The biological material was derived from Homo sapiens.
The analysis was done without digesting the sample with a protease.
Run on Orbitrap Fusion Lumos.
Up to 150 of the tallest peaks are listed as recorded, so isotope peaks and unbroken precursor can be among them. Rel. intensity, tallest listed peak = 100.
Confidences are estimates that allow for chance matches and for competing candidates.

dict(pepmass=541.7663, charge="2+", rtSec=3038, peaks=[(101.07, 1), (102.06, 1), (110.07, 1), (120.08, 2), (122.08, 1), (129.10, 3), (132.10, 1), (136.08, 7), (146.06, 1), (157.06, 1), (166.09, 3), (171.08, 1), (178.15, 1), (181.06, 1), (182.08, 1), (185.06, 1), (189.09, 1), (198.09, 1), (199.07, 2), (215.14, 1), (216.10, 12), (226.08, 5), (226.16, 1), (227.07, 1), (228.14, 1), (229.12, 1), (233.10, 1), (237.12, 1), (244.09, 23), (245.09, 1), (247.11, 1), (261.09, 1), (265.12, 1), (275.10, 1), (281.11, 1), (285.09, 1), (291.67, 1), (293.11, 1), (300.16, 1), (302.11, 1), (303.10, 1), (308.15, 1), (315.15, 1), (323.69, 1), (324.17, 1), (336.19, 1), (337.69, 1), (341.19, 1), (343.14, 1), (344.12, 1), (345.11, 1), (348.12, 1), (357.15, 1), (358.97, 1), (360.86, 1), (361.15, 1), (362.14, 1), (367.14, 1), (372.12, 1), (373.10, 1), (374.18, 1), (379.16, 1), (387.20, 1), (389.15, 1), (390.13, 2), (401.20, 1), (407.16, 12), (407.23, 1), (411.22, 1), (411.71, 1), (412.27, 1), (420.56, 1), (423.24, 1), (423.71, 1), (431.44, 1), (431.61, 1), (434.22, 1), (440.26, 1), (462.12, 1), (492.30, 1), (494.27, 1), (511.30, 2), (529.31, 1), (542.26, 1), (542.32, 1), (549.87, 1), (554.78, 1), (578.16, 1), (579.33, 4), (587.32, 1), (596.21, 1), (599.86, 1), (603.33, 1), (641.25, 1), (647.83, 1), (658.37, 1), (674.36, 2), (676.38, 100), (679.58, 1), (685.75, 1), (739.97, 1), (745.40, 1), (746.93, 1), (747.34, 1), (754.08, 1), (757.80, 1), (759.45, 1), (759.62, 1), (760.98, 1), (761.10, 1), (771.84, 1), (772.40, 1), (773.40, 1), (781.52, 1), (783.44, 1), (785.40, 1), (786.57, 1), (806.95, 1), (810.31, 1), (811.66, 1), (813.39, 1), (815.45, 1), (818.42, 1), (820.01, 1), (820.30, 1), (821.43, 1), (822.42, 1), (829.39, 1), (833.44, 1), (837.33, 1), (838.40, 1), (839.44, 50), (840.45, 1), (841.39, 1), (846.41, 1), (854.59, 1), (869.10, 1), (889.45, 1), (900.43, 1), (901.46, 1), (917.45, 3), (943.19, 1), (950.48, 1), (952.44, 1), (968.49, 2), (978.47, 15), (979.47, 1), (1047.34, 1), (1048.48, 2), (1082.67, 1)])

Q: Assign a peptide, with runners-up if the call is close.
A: NEYPSRVAF (high, 99%)

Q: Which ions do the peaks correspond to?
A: E immonium at 102.06, F immonium at 120.08, Y immonium at 136.08, y1 at 166.09, a2 at 216.10, b2-H2O at 226.08, b2-NH3 at 227.07, y2 at 237.12, b2 at 244.09, int(EY-CO) at 265.12, int(EY-H2O) at 275.10, int(EY) at 293.11, y3 at 336.19, int(PSR) at 341.19, b6++ at 374.18, a3 at 379.16, b3-H2O at 389.15, b3-NH3 at 390.13, b3 at 407.16, y7-H2O++ at 411.22, y7-NH3++ at 411.71, b7++ at 423.71, int(PSRV) at 440.26, y4 at 492.30, int(PSRVA) at 511.30, y5 at 579.33, y6-H2O at 658.37, y6 at 676.38, b6 at 747.34, a7 at 818.42, y7-H2O at 821.43, y7-NH3 at 822.42, b7-NH3 at 829.39, y7 at 839.44, y7 M+1 at 840.45, b7 at 846.41, a8 at 889.45, b8-NH3 at 900.43, b8 at 917.45, y8-H2O at 950.48, y8 at 968.49

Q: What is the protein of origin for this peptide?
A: Synaptobrevin homolog YKT6 (YKT6, O15498), residues 83 to 91.

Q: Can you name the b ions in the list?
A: b2, b3, b6, b7 and b8.